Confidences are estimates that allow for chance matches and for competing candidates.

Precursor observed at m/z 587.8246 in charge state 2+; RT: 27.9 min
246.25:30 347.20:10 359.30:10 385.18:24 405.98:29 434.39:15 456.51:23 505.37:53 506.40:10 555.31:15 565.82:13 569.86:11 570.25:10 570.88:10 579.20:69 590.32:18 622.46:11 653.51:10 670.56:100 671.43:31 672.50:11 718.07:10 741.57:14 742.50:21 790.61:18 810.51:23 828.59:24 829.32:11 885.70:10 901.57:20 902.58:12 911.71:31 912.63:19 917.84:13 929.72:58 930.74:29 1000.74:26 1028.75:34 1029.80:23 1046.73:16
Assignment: RIDAVDASTVK
Reliability: 0.99
PTMs: none
Calculated mass: 1173.6354 Da
Error: -0.6 ppm
Matched intensity: 73%
Bond coverage: 8 of 10
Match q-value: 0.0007
Residues whose order the peaks leave open: R1-D3
Annotated peaks: y2+ (246.25), y3+ (347.20), b3+ (385.18), y4+ (434.39), b4+ (456.51), y5+ (505.37), y5+ iso1 (506.40), b5+ (555.31), parent-H2O++ (579.20), b6-NH3+ (653.51), b6+ (670.56), b6+ iso1 (671.43), b7+ (741.57), y8+ (790.61), b8-H2O+ (810.51), b8+ (828.59), b9-H2O+ (911.71), b9+ (929.72), b9+ iso1 (930.74), y10-H2O+ or a10+ (1000.74), b10+ (1028.75), b10+ iso1 (1029.80)

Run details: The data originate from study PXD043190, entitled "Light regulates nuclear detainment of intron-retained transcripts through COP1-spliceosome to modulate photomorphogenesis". Species of origin: Arabidopsis thaliana. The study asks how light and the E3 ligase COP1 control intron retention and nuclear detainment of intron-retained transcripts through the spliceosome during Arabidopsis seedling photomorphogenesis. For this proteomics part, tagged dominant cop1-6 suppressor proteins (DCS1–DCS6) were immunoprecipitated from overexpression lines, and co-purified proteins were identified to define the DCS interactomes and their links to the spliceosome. Recorded for this sample: genotype: DCS4 overexpression (Flag tag); treatment: immunoprecipitation bait DCS4 (Flag tag). The sample was digested using trypsin. The instrument in this experiment was Orbitrap Fusion; ions were fragmented by HCD. Fragment tolerance: 0.5 m/z.